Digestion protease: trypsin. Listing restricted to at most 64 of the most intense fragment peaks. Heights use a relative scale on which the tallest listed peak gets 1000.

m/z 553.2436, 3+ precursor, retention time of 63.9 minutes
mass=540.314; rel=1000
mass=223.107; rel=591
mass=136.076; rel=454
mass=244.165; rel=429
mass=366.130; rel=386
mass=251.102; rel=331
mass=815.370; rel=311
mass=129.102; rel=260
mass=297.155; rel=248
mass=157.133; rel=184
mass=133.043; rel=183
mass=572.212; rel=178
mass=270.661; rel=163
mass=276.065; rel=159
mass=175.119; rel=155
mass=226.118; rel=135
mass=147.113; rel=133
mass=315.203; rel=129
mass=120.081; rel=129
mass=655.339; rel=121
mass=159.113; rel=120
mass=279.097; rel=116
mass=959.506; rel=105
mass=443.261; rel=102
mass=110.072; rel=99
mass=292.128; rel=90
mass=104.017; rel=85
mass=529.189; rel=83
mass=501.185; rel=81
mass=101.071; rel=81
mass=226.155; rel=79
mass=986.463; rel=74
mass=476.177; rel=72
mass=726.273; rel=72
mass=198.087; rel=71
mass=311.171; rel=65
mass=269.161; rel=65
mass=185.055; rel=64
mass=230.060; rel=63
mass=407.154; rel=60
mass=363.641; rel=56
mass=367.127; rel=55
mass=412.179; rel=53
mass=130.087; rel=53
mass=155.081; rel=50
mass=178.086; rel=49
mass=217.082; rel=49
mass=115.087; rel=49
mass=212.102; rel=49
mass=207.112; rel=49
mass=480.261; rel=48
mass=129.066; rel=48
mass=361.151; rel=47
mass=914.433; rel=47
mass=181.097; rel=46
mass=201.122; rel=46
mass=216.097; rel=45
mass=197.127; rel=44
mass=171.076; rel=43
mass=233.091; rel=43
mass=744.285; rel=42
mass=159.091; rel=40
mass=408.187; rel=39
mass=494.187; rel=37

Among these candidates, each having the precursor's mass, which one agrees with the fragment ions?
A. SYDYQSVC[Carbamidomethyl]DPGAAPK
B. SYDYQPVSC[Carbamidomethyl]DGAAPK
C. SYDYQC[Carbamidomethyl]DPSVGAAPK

A, which is SYDYQSVC[Carbamidomethyl]DPGAAPK. b and y ion matches: 14 for A, 7 for B and 7 for C.

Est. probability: 99%
Ion assignments: 147.113 [y1], 244.165 [y2], 315.203 [y3], 443.261 [y5], 540.314 [y6], 270.661 [y6^2], 655.339 [y7], 815.370 [y8], 408.187 [y8^2], 914.433 [y9], 251.102 [b2], 366.130 [b3], 529.189 [b4], 744.285 [b6], 129.102 [y1-H2O], 130.087 [y1-NH3], 226.155 [y2-H2O], 233.091 [b2-H2O], 726.273 [b6-H2O], 223.107 [a2], 129.066 [internal GA], 155.081 [internal PG], 198.087 [internal QS-H2O], 216.097 [internal QS], 226.118 [internal PGA], 276.065 [internal C[Carbamidomethyl]D], 279.097 [internal YD], 292.128 [internal YQ], 297.155 [internal PGAA], 407.154 [internal DYQ], 494.187 [internal DYQS], 101.071 [Q immonium], 133.043 [C(cam) immonium], 136.076 [Y immonium]